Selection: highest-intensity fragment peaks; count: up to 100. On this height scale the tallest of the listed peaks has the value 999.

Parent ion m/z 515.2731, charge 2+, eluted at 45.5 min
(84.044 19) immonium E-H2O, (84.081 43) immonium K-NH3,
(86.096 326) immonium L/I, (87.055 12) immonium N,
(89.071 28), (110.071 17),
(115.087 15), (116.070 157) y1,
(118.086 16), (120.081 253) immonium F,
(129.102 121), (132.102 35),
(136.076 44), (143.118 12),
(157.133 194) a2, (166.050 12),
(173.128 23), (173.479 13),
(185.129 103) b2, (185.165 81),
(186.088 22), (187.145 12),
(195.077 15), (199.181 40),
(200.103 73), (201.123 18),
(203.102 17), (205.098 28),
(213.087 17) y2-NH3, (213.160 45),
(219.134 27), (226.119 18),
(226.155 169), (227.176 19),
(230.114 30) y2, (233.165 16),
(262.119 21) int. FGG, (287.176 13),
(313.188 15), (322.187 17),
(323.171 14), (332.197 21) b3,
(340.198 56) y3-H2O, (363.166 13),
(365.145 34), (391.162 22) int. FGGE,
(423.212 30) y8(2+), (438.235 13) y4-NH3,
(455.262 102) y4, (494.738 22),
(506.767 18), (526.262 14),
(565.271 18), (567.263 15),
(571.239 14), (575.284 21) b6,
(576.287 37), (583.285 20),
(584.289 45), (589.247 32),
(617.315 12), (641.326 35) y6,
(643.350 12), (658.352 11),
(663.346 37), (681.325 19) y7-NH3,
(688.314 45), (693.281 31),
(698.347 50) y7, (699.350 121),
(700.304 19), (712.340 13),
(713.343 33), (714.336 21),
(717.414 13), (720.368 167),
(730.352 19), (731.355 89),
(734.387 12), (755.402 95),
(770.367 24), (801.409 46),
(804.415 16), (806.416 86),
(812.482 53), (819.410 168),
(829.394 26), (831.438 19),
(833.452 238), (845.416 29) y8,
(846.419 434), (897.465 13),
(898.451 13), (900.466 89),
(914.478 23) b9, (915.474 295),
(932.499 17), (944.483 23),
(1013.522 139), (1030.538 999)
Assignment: ALFGGEPKNP
P(correct): 0.99
Runners-up: none
PTMs: none
Theoretical neutral mass: 1028.5291 Da
Matched intensity: 25%
Backbone bonds with an ion: 6 of 9
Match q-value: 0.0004
Source protein: DNA replication licensing factor MCM2 (MCM2, P49736)
Residues: 498-507
Taxon: Homo sapiens

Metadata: The origin of the sample is Homo sapiens. The sample: run type: fraction series; strain: SK-N-MC expressing HLA-A*02:01; material: cells; health: Ewing sarcoma; treatment: untreated; extract: HLA class I peptides (bb7.2 immunoprecipitation); fraction: 6. The peptides were measured without protease digestion. The instrument in this experiment was Orbitrap Fusion.